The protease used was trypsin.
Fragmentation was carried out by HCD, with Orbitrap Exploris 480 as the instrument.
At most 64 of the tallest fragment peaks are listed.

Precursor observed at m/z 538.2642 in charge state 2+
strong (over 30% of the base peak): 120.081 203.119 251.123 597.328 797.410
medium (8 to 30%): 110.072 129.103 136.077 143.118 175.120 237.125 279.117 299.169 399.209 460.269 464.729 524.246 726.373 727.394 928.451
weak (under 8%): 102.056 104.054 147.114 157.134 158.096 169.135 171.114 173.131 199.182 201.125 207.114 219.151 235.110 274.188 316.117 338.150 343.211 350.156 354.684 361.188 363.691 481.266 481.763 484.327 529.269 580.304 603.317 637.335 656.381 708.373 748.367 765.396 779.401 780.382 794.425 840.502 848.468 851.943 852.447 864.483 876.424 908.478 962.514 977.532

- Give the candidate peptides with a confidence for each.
  FMAEHWVR (99%)

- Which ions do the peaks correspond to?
  102.06 [imm(E)] | 104.05 [imm(M)] | 110.07 [imm(H)] | 120.08 [imm(F)] | 158.10 [y1-NH3+] | 175.12 [y1+] | 251.12 [a2+] | 274.19 [y2+] | 279.12 [b2+] | 299.17 [y4++] | 338.15 [int(AEH)] | 350.16 [b3+] | 354.68 [y5-H2O++] | 363.69 [y5++] | 399.21 [y6++] | 460.27 [y3+] | 464.73 [y7++] | 580.30 [y4-NH3+] | 597.33 [y4+] | 726.37 [y5+] | 779.40 [y6-H2O+] | 780.38 [y6-NH3+] | 797.41 [y6+] | 928.45 [y7+]

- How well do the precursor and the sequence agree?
  Theory gives m/z 538.2607; the error is then +6.4 ppm.

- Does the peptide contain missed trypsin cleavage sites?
  Zero.

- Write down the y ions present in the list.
  y1, y2, y3, y4, y5, y6 and y7.